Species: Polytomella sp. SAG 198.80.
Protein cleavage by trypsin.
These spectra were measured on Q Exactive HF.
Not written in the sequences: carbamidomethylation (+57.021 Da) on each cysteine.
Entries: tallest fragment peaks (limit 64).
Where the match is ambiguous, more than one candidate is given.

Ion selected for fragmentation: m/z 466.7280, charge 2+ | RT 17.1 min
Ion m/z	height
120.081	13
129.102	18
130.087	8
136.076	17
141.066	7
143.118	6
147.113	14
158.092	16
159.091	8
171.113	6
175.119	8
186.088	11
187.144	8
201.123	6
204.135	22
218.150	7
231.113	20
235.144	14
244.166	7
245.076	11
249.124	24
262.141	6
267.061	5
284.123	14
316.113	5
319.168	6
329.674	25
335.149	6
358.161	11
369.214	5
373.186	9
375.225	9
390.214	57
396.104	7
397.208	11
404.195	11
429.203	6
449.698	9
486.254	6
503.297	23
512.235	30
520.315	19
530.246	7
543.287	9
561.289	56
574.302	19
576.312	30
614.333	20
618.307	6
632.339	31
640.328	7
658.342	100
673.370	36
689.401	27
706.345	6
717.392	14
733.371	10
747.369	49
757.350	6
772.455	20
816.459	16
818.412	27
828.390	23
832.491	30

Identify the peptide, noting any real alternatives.
NADEIWGK
Reliability: almost certain, 99%
Runners-up: none close

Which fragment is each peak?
[(129.102, "y1-H2O"), (130.087, "y1-NH3"), (147.113, "y1"), (158.092, "a2"), (159.091, "imm W"), (186.088, "b2"), (204.135, "y2"), (316.113, "int ADE"), (358.161, "int DEI"), (373.186, "y3-NH3"), (390.214, "y3"), (503.297, "y4"), (614.333, "y5-H2O"), (632.339, "y5"), (747.369, "y6"), (818.412, "y7")]

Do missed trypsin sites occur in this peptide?
No, none.

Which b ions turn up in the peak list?
b2.

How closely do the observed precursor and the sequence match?
Expected m/z 466.7272; deviation +1.6 ppm.